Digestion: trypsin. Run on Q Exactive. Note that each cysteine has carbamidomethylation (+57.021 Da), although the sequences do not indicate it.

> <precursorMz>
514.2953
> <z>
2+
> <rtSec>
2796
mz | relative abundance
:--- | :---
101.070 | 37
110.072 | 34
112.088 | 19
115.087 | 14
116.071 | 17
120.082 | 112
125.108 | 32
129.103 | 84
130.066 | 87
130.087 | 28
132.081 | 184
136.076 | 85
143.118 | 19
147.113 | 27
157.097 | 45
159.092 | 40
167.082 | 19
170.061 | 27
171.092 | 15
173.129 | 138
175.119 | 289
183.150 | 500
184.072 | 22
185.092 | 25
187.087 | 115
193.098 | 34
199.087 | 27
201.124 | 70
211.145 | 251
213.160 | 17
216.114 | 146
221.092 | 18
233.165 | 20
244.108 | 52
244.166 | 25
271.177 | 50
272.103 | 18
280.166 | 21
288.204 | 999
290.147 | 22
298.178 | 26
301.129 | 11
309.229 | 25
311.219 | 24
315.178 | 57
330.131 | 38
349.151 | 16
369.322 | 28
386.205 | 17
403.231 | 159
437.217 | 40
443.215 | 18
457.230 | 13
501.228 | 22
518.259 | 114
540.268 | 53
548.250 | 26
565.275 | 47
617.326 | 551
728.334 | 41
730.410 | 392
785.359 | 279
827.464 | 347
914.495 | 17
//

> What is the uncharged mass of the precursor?
Mass (neutral) 1026.576 Da, computed as (m/z − 1.00728) × 2.

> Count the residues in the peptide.
Number of residues: 9.

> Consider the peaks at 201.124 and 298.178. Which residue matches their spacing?
The two peaks differ by 97.054; this matches proline (P), residue mass 97.053.

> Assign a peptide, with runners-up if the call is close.
LSPLVDDIR [secure, 99%]

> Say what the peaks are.
112.088 immonium R-NH3, 157.097 internal SP-CO, 167.082 internal SP-H2O, 173.129 a2, 175.119 y1, 183.150 internal PL-CO, 185.092 internal SP, 201.124 b2, 211.145 internal PL, 213.160 internal LV, 271.177 y2-NH3, 280.166 b3-H2O, 288.204 y2, 298.178 b3, 330.131 internal VDD, 386.205 y3-NH3, 403.231 y3, 443.215 internal LVDD, 501.228 y4-NH3, 518.259 y4, 540.268 internal PLVDD, 617.326 y5, 730.410 y6, 827.464 y7, 914.495 y8
Probably mixed in: GWGYQFDR (2+, m/z 514.73): 244.108 b2, 290.147 y2, 301.129 b3, 437.217 y3, 565.275 y4, 728.334 y5, 785.359 y6